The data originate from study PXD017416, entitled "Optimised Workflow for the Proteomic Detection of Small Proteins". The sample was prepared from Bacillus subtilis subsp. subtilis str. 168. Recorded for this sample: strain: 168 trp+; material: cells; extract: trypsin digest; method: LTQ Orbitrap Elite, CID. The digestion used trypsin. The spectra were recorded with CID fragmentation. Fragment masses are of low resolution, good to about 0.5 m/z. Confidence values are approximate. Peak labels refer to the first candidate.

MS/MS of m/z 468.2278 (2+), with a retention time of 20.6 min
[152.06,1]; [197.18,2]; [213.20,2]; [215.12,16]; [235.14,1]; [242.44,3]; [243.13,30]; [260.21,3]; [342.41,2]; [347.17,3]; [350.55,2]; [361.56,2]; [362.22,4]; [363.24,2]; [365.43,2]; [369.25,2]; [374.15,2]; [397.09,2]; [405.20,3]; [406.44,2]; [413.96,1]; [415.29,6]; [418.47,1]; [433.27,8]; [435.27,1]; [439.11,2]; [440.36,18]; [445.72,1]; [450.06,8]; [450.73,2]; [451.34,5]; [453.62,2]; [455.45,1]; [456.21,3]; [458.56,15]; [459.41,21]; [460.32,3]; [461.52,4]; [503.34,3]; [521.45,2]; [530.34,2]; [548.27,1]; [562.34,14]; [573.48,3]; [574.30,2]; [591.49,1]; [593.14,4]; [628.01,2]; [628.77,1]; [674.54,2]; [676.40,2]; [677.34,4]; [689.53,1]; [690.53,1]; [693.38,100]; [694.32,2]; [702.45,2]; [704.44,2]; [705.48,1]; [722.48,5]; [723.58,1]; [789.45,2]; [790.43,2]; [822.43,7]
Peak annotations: {"a2": 215.12, "b2": 243.13, "y6(2+)": 347.17, "y3": 362.22, "b3": 374.15, "y4-H2O": 415.29, "y4": 433.27, "parent-H2O(2+)": 459.41, "b4": 503.34, "y5": 562.34, "y6": 693.38, "y6 13C": 694.32, "b7": 789.45, "y7": 822.43}
Candidate: LEMEASQK - 99%
Modified residues: none; Molecular formula: C38H66N10O15S; Precursor mass error: -2.1 ppm; Share of listed intensity explained: 60%; Bonds covered: 6 of 7; Organism: Bacillus subtilis